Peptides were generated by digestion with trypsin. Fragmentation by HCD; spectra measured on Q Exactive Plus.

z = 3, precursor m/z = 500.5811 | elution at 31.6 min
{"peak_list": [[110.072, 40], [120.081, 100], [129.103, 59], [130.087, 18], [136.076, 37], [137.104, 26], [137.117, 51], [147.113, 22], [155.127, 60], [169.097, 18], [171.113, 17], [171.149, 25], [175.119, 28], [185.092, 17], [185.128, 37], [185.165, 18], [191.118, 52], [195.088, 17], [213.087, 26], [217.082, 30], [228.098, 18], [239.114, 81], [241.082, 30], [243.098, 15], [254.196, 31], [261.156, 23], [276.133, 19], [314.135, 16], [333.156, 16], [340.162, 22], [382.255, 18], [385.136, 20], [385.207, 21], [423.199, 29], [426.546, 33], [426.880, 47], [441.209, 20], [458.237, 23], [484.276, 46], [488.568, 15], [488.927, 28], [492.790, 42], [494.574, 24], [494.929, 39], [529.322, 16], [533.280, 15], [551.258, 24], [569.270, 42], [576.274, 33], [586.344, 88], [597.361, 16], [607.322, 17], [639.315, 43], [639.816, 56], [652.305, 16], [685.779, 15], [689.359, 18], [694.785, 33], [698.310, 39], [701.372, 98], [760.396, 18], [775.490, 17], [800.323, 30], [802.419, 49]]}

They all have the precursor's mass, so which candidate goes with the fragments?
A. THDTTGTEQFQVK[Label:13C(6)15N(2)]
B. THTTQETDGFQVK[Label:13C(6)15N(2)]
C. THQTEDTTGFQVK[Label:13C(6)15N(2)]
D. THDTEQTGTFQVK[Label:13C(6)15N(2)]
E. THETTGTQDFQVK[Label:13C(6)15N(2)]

(B)

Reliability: firm
Peak assignments: {"H immonium": 110.072, "F immonium": 120.081, "y1-18": 137.117, "y1": 155.127, "b2": 239.114, "y2": 254.196, "b5-18^2+": 276.133, "internal-GFQ": 333.156, "b3": 340.162, "y3": 382.255, "b4-18": 423.199, "b4": 441.209, "precursor-18^3+": 494.574, "y4": 529.322, "b5-18": 551.258, "b5": 569.270, "y5": 586.344, "b6": 698.310, "y6": 701.372, "y7": 802.419}